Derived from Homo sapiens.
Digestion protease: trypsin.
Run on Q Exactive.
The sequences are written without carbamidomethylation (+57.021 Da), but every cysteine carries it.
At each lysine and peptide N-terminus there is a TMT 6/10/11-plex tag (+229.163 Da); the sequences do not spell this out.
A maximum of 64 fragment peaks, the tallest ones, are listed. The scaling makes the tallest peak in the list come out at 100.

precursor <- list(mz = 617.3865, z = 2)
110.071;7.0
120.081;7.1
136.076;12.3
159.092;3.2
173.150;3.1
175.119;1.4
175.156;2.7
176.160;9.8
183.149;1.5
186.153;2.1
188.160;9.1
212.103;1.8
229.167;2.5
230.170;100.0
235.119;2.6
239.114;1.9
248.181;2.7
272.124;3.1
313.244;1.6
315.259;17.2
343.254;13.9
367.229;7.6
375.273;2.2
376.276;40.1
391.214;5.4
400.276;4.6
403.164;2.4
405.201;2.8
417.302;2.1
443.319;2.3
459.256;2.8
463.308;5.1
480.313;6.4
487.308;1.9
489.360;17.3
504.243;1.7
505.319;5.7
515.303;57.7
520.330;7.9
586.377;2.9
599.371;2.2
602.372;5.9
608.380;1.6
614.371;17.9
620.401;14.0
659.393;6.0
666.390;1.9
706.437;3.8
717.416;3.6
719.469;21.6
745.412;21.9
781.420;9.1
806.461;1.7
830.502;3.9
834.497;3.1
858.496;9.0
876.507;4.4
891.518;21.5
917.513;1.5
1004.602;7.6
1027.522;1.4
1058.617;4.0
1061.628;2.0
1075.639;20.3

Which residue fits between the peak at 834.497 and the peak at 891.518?
The two peaks differ by 57.021; this matches glycine (G), residue mass 57.021.

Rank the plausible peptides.
IGDVMLK
Estimated probability: 99%

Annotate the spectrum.
230.17 is intact tag; 272.12 is internal GDV; 315.26 is a1; 343.25 is b1; 376.28 is y1; 400.28 is b2; 403.16 is internal GDVM; 487.31 is a3; 489.36 is y2; 515.30 is b3; 586.38 is a4; 608.38 is precursor-H2O++; 614.37 is b4; 620.40 is y3; 717.42 is a5; 719.47 is y4; 745.41 is b5; 830.50 is a6; 834.50 is y5; 858.50 is b6; 891.52 is y6

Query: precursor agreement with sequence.
Error +1.3 ppm vs. calculated m/z 617.3857.

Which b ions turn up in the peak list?
b1, b2, b3, b4, b5 and b6.

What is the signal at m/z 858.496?
The peak at m/z 858.496 is assigned to b6, which represents the first 6 residues (IGDVML), charge 1+.